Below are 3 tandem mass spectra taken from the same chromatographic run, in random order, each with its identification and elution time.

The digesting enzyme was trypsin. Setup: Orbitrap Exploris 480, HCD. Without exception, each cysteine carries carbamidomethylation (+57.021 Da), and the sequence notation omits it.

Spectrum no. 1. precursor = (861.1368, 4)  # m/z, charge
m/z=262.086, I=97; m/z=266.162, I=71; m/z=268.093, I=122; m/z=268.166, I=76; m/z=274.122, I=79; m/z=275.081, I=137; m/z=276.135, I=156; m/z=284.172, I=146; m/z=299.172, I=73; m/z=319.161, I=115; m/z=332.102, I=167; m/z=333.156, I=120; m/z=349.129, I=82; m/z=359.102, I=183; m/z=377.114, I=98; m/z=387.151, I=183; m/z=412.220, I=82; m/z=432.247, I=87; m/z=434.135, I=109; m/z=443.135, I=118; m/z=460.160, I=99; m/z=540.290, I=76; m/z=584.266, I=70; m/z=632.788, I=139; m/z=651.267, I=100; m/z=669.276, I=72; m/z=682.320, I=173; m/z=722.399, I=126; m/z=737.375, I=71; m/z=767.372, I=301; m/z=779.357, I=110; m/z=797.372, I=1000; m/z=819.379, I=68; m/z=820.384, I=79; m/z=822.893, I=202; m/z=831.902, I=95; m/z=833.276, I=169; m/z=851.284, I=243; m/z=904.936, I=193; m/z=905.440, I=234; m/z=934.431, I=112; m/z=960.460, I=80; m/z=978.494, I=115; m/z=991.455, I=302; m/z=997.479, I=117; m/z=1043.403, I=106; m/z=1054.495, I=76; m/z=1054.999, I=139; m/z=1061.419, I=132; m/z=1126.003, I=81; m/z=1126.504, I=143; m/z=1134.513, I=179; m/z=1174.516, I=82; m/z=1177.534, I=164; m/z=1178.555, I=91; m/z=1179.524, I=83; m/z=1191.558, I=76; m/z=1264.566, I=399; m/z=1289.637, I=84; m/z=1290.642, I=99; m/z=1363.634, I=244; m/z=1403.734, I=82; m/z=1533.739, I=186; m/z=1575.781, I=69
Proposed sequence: DTCTGDSGGPLICNGQFQGIVSWGHPCGQAHK
Reliability: high
What each peak is: 797.372 = y7, 1264.566 = y11, 991.455 = y9, 767.372 = y14++, 1363.634 = y12, 851.284 = b9, 905.440 = y16++ 13C, 822.893 = y15-NH3++, 904.936 = y16++, 1533.739 = y14, 359.102 = b3-H2O, 1134.513 = y20++, 682.320 = y12++, 833.276 = b9-H2O, 332.102 = CNG internal, 1177.534 = y10, 276.135 = QF internal, 284.172 = y2, 1126.504 = y20-NH3++ 13C, 632.788 = y11++, 1054.999 = y19++ 13C, 275.081 = CN internal, 1061.419 = b11, 333.156 = GQF internal, 997.479 = y18++, 934.431 = y8, 434.135 = CTGD internal, 1043.403 = b11-H2O, 651.267 = PCGQAH internal, 460.160 = CNGQ internal, 377.114 = b3, 262.086 = TC internal, 1174.516 = b12, 1126.003 = y20-NH3++, 960.460 = y17-NH3++, 274.122 = IC internal, 540.290 = y5, 1054.495 = y19++, 268.166 = GPL internal, 299.172 = QGI internal, 266.162 = y2-H2O
Eluted at 64.7 min

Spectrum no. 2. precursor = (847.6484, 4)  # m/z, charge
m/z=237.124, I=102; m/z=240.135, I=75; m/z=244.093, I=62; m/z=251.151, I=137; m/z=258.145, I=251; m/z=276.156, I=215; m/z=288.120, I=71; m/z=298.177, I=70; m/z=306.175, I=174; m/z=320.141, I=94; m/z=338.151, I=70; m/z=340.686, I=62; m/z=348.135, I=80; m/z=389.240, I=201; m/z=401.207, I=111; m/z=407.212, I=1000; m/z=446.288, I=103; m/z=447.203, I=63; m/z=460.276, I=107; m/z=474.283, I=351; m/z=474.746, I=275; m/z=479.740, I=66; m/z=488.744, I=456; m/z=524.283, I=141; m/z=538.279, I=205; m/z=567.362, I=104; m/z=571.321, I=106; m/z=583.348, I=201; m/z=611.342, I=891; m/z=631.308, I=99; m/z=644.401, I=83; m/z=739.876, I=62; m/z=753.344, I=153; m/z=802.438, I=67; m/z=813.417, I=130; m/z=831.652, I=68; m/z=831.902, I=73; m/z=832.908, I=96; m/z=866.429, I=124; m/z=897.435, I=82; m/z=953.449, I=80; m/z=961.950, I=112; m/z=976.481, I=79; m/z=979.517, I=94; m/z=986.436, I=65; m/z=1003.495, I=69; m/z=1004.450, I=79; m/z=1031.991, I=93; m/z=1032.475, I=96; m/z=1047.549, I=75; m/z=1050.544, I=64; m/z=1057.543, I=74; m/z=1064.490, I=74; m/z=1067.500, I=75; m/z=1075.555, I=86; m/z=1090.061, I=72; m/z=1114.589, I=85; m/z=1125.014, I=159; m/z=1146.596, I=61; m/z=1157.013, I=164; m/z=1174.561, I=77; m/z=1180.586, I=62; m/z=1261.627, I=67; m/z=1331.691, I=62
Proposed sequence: RAFVHW(ox)YVGEGM(ox)EEGEFSEAREDLAALEK
Reliability: fairly high
What each peak is: 407.212 = b6++, 611.342 = b5, 488.744 = b7++, 474.283 = b4, 258.145 = y2-H2O, 276.156 = y2, 538.279 = b8++, 389.240 = y3, 583.348 = a5, 306.175 = b5++, 1157.013 = y21++, 1125.014 = y21-CH4SO++, 813.417 = b6, 961.950 = y17++, 460.276 = y4, 446.288 = a4, 631.308 = b10++, 832.908 = y15++, 1075.555 = b8, 644.401 = y6, 897.435 = y16++, 953.449 = y17-NH3++, 976.481 = b7, 1047.549 = a8, 1057.543 = b8-H2O, 831.902 = prec-CH4SO++++ 13C, 288.120 = SEA internal, 831.652 = prec-CH4SO++++, 479.740 = b7-H2O++, 739.876 = y13++, 244.093 = GEG internal, 1331.691 = y12
Eluted at 67.6 min

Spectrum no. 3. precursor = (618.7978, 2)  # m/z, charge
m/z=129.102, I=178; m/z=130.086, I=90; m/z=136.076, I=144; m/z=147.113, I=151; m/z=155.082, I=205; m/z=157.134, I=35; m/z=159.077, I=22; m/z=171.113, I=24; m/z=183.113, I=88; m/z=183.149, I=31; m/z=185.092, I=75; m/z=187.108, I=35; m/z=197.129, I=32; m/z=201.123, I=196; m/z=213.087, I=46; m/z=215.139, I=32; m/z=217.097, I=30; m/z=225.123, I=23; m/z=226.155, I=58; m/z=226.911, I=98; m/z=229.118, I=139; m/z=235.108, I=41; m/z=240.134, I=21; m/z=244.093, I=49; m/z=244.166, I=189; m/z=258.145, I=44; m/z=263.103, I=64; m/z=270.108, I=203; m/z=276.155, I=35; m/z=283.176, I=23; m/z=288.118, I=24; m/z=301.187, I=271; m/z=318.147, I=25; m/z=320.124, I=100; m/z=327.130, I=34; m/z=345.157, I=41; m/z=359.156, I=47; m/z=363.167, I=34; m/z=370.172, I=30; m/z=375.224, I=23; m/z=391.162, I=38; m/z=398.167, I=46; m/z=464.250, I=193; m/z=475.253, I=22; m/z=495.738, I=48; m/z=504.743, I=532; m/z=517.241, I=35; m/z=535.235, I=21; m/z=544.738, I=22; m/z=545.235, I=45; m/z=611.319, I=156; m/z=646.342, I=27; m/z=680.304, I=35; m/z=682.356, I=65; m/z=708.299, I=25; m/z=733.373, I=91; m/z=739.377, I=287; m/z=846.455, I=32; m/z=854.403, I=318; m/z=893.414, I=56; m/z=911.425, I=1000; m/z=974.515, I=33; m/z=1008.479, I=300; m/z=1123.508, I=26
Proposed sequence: LN(deam)PGDGAFYGPK
Reliability: high
What each peak is: 911.425 = y9, 504.743 = y10++, 854.403 = y8, 1008.479 = y10, 739.377 = y7, 301.187 = y3, 155.082 = PG internal, 270.108 = N(deam)PG internal, 201.123 = a2, 464.250 = y4, 244.166 = y2, 129.102 = y1-H2O, 611.319 = y5, 147.113 = y1, 136.076 = Imm-Y, 229.118 = b2, 130.086 = y1-NH3, 185.092 = N(deam)P-CO internal, 682.356 = y6, 226.155 = y2-H2O, 893.414 = y9-H2O, 244.093 = DGA internal, 495.738 = y10-H2O++, 213.087 = N(deam)P internal, 398.167 = PGDGA internal, 545.235 = PGDGAF internal, 391.162 = DGAF internal, 327.130 = PGDG internal, 1123.508 = y11, 318.147 = YGP internal, 283.176 = y3-H2O
Eluted at 45.8 min